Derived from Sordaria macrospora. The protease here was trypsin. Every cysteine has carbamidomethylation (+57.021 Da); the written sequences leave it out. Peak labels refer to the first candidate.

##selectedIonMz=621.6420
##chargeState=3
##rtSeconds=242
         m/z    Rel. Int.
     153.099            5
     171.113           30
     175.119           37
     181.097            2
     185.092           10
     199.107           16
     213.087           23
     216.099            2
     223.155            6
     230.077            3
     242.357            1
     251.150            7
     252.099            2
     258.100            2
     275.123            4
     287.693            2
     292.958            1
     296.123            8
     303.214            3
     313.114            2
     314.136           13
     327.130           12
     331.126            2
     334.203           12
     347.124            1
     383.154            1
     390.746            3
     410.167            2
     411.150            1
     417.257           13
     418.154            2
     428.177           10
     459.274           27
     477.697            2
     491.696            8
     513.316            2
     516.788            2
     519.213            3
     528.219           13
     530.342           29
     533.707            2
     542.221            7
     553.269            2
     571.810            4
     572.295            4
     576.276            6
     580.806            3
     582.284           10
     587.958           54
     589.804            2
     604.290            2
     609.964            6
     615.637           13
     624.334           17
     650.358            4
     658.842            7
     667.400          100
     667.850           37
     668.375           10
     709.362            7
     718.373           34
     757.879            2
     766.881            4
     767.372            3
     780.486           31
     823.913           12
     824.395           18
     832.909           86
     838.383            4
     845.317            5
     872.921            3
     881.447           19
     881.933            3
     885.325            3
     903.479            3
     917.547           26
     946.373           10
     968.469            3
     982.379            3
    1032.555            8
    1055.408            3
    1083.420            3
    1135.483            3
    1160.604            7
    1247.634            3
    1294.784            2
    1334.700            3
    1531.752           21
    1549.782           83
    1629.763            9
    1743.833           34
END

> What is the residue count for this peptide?
It has 16 residues.

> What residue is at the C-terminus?
R (arginine).

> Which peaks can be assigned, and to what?
175.119 y1; 303.214 y2; 417.257 y3; 530.342 y4; 667.400 y5; 334.203 y5^2; 780.486 y6; 390.746 y6^2; 917.547 y7; 459.274 y7^2; 516.788 y8^2; 624.334 y10^2; 1334.700 y11; 667.850 y11^2; 718.373 y12^2; 1549.782 y13; 832.909 y14^2; 587.958 y15^3; 199.107 b2; 314.136 b3; 428.177 b4; 946.373 b9; 542.221 b10^2; 513.316 y4-17; 571.810 y9-18^2; 658.842 y11-18^2; 709.362 y12-18^2; 766.881 y13-17^2; 824.395 y14-17^2; 872.921 y15-17^2; 181.097 b2-18; 296.123 b3-18; 410.167 b4-18; 411.150 b4-17; 533.707 b10-17^2; 171.113 a2; 615.637 prec-18^3; 185.092 PD-28 internal; 213.087 PD internal; 216.099 NT internal; 223.155 HI-28 internal; 230.077 DN internal; 251.150 HI internal; 313.114 DNT-18 internal; 327.130 PDN internal; 331.126 DNT internal; 418.154 DNTS internal

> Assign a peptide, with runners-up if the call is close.
TPDNTSSQDHIHLNKR (confidence 0.99)